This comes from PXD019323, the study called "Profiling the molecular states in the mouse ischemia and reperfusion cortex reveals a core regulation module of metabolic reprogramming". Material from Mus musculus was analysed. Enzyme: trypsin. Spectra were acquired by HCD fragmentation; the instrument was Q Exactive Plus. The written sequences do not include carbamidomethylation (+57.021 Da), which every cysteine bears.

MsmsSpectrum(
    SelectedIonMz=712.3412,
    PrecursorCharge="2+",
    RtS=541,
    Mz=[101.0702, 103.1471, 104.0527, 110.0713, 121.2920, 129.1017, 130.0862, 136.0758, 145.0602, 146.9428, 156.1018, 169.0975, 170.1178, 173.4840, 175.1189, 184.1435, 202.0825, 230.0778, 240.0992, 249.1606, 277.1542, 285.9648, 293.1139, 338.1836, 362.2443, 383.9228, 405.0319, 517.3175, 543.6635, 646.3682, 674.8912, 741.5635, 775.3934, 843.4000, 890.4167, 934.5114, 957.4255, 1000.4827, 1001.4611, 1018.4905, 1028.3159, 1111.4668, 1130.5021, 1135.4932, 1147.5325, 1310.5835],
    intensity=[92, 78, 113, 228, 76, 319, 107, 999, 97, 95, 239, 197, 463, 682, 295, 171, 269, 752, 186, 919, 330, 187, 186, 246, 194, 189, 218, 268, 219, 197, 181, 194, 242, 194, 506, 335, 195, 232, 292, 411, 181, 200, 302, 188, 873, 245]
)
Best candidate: IYEQDEEK(hib)QR (high)
Mods: hydroxyisobutyrylation on K8
Error: +3.6 ppm
Matched intensity: 46%
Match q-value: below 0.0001
Peak identities:
imm(Y)	136.08
a(2)+	249.16
y(8)+	1147.53
y(6)+	890.42
y(7)+	1018.49
b(2)+	277.15
y(8)-NH3+	1130.50
y(1)+	175.12
y(7)-NH3+	1001.46
y(3)+	517.32
y(9)+	1310.58
y(5)+	775.39
y(7)-H2O+	1000.48
internal YE	293.11
imm(Q)	101.07